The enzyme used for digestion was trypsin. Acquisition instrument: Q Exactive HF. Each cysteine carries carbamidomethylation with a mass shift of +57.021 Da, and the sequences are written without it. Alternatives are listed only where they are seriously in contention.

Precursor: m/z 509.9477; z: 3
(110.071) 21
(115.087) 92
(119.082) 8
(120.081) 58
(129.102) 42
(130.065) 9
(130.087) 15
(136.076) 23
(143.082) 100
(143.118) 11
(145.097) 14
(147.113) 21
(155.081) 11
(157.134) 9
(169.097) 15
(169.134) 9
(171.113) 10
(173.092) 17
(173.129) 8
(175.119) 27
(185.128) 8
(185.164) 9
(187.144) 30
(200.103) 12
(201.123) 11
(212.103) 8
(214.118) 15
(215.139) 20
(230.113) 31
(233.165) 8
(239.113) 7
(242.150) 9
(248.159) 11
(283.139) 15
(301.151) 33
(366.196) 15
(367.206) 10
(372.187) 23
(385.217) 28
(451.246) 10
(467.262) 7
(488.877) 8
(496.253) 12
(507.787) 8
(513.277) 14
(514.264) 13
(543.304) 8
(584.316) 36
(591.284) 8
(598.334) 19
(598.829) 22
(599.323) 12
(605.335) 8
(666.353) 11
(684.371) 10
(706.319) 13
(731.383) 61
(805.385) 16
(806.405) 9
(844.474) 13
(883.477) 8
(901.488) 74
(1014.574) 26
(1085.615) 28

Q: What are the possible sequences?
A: AAATQALGLFAQHTK
Probability correct: 0.99
Not ruled out: none found

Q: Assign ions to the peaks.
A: [(147.113, "y1"), (248.159, "y2"), (385.217, "y3"), (513.277, "y4"), (584.316, "y5"), (731.383, "y6"), (366.196, "y6^2+"), (844.474, "y7"), (901.488, "y8"), (451.246, "y8^2+"), (1014.574, "y9"), (507.787, "y9^2+"), (1085.615, "y10"), (543.304, "y10^2+"), (143.082, "b2"), (214.118, "b3"), (514.264, "b6"), (684.371, "b8"), (129.102, "y1-H2O"), (130.087, "y1-NH3"), (367.206, "y3-H2O"), (883.477, "y8-H2O"), (598.334, "y11-H2O^2+"), (598.829, "y11-NH3^2+"), (496.253, "b6-H2O"), (666.353, "b8-H2O"), (115.087, "a2"), (143.118, "int. LG-CO"), (145.097, "int. AT-CO"), (155.081, "int. AT-H2O"), (157.134, "int. AL-CO"), (171.113, "int. LG"), (173.092, "int. AT"), (185.128, "int. AL"), (200.103, "int. QA"), (212.103, "int. TQ-H2O"), (230.113, "int. TQ"), (239.113, "int. HT"), (242.150, "int. ALG"), (283.139, "int. ATQ-H2O"), (301.151, "int. ATQ"), (372.187, "int. AATQ"), (110.071, "imm H"), (120.081, "imm F")]

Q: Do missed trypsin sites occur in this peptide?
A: Zero.

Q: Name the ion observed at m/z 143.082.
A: Identity of m/z 143.082: b2 - the first 2 residues (AA), charge 1+.

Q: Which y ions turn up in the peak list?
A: y1, y2, y3, y4, y5, y6, y7, y8, y9 and y10.

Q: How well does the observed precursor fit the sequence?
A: By calculation the m/z is 509.9475, which means an error of +0.5 ppm.